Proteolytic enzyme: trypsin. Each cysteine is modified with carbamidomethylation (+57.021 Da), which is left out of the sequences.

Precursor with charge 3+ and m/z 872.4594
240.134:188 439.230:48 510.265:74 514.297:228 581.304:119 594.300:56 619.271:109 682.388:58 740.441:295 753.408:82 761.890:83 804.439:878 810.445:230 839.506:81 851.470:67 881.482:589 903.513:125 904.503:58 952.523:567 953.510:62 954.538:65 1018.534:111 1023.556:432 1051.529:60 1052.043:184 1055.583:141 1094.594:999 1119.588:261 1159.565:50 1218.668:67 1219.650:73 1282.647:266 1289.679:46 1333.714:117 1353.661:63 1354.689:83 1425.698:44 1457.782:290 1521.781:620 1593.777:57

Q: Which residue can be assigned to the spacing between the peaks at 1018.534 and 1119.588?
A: The difference is 101.054, which corresponds to threonine (T), residue mass 101.048.

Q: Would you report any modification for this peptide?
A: Yes, the peptide bears oxidation on M26.

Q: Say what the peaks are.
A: 594.300 y5, 804.439 y7 +PI, 903.513 y8 +V, 1018.534 y9 +D, 1119.588 y10 +T, 1282.647 y11 +Y, 1521.781 y14 +PAA, 1051.529 y22(2+), 514.297 b6, 682.388 b8 +PA, 810.445 b10 +AG, 881.482 b11 +A, 952.523 b12 +A, 1023.556 b13 +A, 1094.594 b14 +A, 1333.714 b17 +PAA, 740.441 y7-CH4SO, 839.506 y8-CH4SO, 954.538 y9-CH4SO, 1055.583 y10-CH4SO, 1289.679 y12-CH4SO, 1457.782 y14-CH4SO, 240.134 APA internal, 439.230 PAAGAA internal, 619.271 PAAYTD internal

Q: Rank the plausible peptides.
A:
1. KAVSGAPAAGAAAAPAAYTDVPISGM[Oxidation]RK [0.99]

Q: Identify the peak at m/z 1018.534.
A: Peak m/z 1018.534 -> y9: the last 9 residues (DVPISGMRK), charge 1+.

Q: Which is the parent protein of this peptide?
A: Acetyltransferase component of pyruvate dehydrogenase complex (SMACR_09047, A0A8S8ZK53), residues 212 to 239.

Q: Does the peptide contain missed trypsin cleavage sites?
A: n = 2; after K1 and R27.